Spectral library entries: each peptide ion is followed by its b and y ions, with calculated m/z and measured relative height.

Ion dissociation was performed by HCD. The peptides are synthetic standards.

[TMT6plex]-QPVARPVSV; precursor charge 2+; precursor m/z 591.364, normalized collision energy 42
- 118.086 | 3 = y1
- 205.118 | 13 = y2
- 304.187 | 1 = y3
- 358.229 | 100 = b1
- 391.248 | 20 = b5^2+
- 401.239 | 15 = y4
- 439.774 | 3 = b6^2+
- 455.282 | 5 = b2
- 489.308 | 5 = b7^2+
- 532.824 | 5 = b8^2+
- 554.350 | 37 = b3
- 557.341 | 4 = y5
- 625.387 | 17 = b4
- 628.378 | 9 = y6
- 727.446 | 6 = y7
- 824.499 | 85 = y8

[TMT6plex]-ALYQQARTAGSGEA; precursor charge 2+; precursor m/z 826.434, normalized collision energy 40
- 276.119 | 3 = y3
- 301.207 | 100 = b1
- 414.291 | 72 = b2
- 530.809 | 9 = b7^2+
- 577.355 | 50 = b3
- 581.333 | 4 = b8^2+
- 688.878 | 3 = b11^2+
- 705.413 | 38 = b4
- 717.389 | 7 = b12^2+
- 748.358 | 9 = y8
- 781.910 | 11 = b13^2+
- 819.396 | 13 = y9
- 833.472 | 24 = b5
- 904.509 | 16 = b6
- 947.454 | 10 = y10
- 1075.513 | 10 = y11
- 1238.576 | 20 = y12
- 1351.660 | 21 = y13

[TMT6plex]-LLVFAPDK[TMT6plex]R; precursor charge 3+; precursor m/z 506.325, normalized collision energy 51
- 175.119 | 44 = y1
- 266.692 | 42 = y2^2+
- 343.254 | 93 = b1
- 372.732 | 1 = y4^2+
- 408.250 | 1 = y5^2+
- 456.338 | 100 = b2
- 481.785 | 1 = y6^2+
- 532.377 | 24 = y2
- 555.407 | 46 = b3
- 702.475 | 9 = b4
- 744.457 | 4 = y4
- 773.512 | 2 = b5
- 815.494 | 2 = y5
- 962.562 | 4 = y6
- 1061.630 | 1 = y7

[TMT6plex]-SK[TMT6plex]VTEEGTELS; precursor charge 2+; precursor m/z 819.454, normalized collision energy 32
- 219.134 | 2 = y2
- 502.313 | 7 = b5^2+
- 566.834 | 13 = b6^2+
- 595.345 | 10 = b7^2+
- 645.869 | 24 = b8^2+
- 674.460 | 1 = b2
- 710.390 | 100 = b9^2+
- 766.932 | 36 = b10^2+
- 773.529 | 2 = b3
- 874.576 | 1 = b4
- 1003.619 | 3 = b5
- 1132.661 | 4 = b6
- 1189.683 | 3 = b7
- 1290.731 | 3 = b8
- 1419.773 | 4 = b9

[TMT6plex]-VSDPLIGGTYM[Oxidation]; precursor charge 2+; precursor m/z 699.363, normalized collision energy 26
- 166.053 | 50 = y1
- 329.117 | 62 = y2
- 531.298 | 38 = b3
- 544.207 | 25 = y5
- 657.291 | 12 = y6
- 741.434 | 75 = b5
- 854.518 | 100 = b6
- 911.540 | 25 = b7
- 968.561 | 25 = b8
- 1069.609 | 50 = b9
- 1232.672 | 25 = b10